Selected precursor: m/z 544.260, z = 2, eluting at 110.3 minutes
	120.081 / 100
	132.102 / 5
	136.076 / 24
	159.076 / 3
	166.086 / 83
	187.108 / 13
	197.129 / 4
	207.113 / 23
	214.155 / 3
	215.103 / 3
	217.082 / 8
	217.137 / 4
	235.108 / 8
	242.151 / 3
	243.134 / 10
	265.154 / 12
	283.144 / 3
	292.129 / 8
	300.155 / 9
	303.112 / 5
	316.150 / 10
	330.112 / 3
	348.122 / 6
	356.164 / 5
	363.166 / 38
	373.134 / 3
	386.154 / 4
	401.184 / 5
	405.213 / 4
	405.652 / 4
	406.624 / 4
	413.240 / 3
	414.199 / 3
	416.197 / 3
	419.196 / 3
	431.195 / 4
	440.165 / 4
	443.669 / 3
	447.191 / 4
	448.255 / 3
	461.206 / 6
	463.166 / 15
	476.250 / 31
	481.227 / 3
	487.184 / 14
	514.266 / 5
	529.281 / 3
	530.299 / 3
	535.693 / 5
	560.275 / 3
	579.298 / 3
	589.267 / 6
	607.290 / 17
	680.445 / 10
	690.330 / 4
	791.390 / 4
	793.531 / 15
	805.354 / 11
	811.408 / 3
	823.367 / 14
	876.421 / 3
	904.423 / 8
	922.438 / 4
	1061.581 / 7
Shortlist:
1) AYQLMTDVF: 99%
Modified residues: none
Formula: C50H74N10O15S
Calculated mass: 1086.5056 Da
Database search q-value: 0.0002
From protein: Pumilio homolog 2 (PUM2, Q8TB72)
Measured neutral mass: 1086.505 Da
Fragment annotation: F immonium 120.081 | Y immonium 136.076 | y1 166.086 | DV-CO internal 187.108 | a2 207.113 | QL-CO internal 214.155 | DV internal 215.103 | TD internal 217.082 | b2 235.108 | QL internal 242.151 | y2 265.154 | YQ internal 292.129 | TDV internal 316.150 | MTD-H2O internal 330.112 | MTD internal 348.122 | b3 363.166 | YQL internal 405.213 | MTDV internal 447.191 | a4 448.255 | LMTD internal 461.206 | b4 476.250 | y4 481.227 | a5 579.298 | b5 607.290 | b6-H2O 690.330 | b7-H2O 805.354 | b7 823.367 | b8-H2O 904.423 | b8 922.438

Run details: Taxonomy: Homo sapiens. The sample: material: primary tumor tissue (large intestine); clinical group: colorectal adenocarcinoma; extract: HLA class I peptides (W6/32 immunoprecipitation). Keep in mind that nobody digested this sample with a protease before measuring it. MS instrument: Orbitrap Ascend.